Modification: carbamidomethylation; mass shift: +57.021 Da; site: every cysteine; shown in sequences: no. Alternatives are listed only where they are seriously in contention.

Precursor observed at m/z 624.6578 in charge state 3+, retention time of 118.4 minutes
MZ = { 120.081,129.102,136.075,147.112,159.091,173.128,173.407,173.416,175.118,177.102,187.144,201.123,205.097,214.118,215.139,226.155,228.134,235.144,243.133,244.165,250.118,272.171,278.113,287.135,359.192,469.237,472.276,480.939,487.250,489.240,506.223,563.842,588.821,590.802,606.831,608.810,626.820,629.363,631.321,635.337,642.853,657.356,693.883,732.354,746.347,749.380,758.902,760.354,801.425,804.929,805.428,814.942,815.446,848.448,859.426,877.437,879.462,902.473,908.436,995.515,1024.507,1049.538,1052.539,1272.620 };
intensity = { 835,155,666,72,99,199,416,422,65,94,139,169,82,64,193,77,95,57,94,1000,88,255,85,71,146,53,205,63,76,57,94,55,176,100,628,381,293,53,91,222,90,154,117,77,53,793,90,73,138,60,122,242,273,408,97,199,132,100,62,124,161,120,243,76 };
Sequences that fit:
  ITGQSLGYGFVNYIDPK (confidence 99%)
Formula: C87H130N20O26 | Mass error: +2.7 ppm | Explained intensity: 59% | Cleavages seen: 13 of 16 | Residues the ladder does not order: I1-T2, G3-S5
What each peak is:
m/z 120.081: Imm-F
m/z 129.102: y_1-H2O
m/z 136.075: Imm-Y
m/z 147.112: y_1
m/z 173.128: int(SL-CO)
m/z 177.102: int(GF-CO)
m/z 187.144: a_2
m/z 201.123: int(SL)
m/z 205.097: int(GF)
m/z 214.118: int(VN)
m/z 215.139: b_2
m/z 226.155: y_2-H2O
m/z 244.165: y_2
m/z 250.118: int(NY-CO)
m/z 278.113: int(NY)
m/z 287.135: int(TGQ)
m/z 359.192: y_3
m/z 469.237: b_5-H2O
m/z 472.276: y_4
m/z 487.250: b_5
m/z 506.223: int(NYID)
m/z 629.363: a_7
m/z 635.337: y_5
m/z 657.356: b_7
m/z 732.354: y_6-NH3
m/z 749.380: y_6
m/z 848.448: y_7
m/z 859.426: b_9-H2O
m/z 877.437: b_9
m/z 995.515: y_8
m/z 1024.507: b_10
m/z 1052.539: y_9
m/z 1272.620: y_11

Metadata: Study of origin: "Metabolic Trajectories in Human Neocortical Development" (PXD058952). The sample material stems from Homo sapiens. The protein sample was treated with trypsin for digestion. Run on Orbitrap Fusion, fragmented with HCD.